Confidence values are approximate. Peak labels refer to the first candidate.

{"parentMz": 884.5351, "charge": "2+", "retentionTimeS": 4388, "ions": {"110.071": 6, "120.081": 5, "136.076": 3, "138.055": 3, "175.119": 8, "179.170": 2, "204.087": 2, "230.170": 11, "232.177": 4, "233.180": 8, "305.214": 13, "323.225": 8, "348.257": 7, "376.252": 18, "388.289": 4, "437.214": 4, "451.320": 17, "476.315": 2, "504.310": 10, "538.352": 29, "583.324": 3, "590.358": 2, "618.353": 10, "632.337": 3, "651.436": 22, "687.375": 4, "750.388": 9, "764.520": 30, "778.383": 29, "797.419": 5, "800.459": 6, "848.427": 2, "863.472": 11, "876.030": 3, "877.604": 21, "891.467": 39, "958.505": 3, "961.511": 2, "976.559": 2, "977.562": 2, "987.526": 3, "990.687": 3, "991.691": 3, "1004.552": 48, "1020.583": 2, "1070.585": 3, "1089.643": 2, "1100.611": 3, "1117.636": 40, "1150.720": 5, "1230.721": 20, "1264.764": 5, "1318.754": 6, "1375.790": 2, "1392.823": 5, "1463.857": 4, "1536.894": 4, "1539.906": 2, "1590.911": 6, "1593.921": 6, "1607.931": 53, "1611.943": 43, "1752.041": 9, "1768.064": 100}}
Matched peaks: y1+ (451.320) | y2+ (538.352) | y3+ (651.436) | y4+ (764.520) | y5+ (877.604) | y6+ (990.687) | y7+ (1150.720) | y8+ (1264.764) | y9+ (1392.823) | b1+ (376.252) | b2+ (504.310) | b3+ (618.353) | b4+ (778.383) | b5+ (891.467) | b6+ (1004.552) | b7+ (1117.636) | b8+ (1230.721) | y9-NH3+ (1375.790) | b6-NH3+ (987.526) | b7-NH3+ (1100.611) | a1+ (348.257) | a2+ (476.315) | a3+ (590.358) | a4+ (750.388) | a5+ (863.472) | a6+ (976.559) | a7+ (1089.643) | parent-NH3++ (876.030) | parent+ (1768.064) | intact tag (305.214) | a6+ iso1 (977.562) | y6+ iso1 (991.691)
Hits:
#1 [+304.2071]-AQNC[+57.0215]IILLSK[+304.2071] (99%)
Modified residues: a TMTpro tag on the N-terminus, carbamidomethylation on C4 and a TMTpro tag on K10 | Mass error: -1.0 ppm | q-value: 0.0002

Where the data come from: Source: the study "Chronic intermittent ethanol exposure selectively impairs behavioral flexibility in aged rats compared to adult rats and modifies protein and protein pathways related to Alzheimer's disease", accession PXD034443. The biological source of the sample is Rattus norvegicus. Conditions of this sample: material: hippocampus; time: aged (70 weeks old at start); tmt mix: ethanol gavage and water gavage rats; fraction: 16. Cleaved with trypsin. What were the spectra measured on? Q Exactive HF.